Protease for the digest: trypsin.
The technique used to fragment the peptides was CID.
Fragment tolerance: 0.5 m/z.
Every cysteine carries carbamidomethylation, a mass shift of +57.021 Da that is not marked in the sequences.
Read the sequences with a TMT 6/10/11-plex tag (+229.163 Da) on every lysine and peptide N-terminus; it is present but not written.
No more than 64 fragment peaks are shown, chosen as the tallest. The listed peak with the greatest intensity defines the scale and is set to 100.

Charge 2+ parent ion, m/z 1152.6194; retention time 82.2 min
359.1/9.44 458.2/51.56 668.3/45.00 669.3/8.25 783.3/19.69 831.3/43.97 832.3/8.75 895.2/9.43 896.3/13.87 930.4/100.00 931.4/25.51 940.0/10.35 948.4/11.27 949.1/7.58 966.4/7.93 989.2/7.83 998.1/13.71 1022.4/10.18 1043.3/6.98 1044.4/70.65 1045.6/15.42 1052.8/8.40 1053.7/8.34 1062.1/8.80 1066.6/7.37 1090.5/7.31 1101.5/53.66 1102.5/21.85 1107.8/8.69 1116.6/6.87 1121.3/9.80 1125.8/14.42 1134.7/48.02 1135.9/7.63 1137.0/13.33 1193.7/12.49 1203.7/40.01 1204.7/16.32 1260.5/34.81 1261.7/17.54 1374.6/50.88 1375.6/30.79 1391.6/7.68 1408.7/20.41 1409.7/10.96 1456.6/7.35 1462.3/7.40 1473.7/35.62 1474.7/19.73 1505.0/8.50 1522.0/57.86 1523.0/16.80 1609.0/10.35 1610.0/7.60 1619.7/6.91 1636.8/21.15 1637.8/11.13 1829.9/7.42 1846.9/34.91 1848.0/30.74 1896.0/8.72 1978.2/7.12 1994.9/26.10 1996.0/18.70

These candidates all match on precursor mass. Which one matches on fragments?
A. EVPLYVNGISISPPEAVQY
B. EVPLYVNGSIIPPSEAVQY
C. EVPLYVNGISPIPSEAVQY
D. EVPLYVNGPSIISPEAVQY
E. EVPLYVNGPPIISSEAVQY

(E)
Match counts for b and y ions: 16 for A, 17 for B, 17 for C, 15 for D and 20 for E.

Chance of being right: 0.99
Ions assigned: 783.3 = y(7), 896.3 = y(8), 1203.7 = y(11), 1260.5 = y(12), 1374.6 = y(13), 1473.7 = y(14), 1636.8 = y(15), 1846.9 = y(17), 359.1 = b(1), 458.2 = b(2), 668.3 = b(4), 831.3 = b(5), 930.4 = b(6), 1044.4 = b(7), 1101.5 = b(8), 1408.7 = b(11), 1522.0 = b(12), 1609.0 = b(13), 1896.0 = b(16), 1994.9 = b(17), 1456.6 = y(14)-NH3, 1619.7 = y(15)-NH3, 1829.9 = y(17)-NH3, 1391.6 = b(11)-NH3, 1505.0 = b(12)-NH3, 1978.2 = b(17)-NH3, 669.3 = b(4)+i, 832.3 = b(5)+i, 931.4 = b(6)+i, 1045.6 = b(7)+i, 1102.5 = b(8)+i, 1204.7 = y(11)+i, 1261.7 = y(12)+i, 1375.6 = y(13)+i, 1409.7 = b(11)+i, 1474.7 = y(14)+i, 1523.0 = b(12)+i, 1610.0 = b(13)+i, 1637.8 = y(15)+i, 1848.0 = y(17)+i, 1996.0 = b(17)+i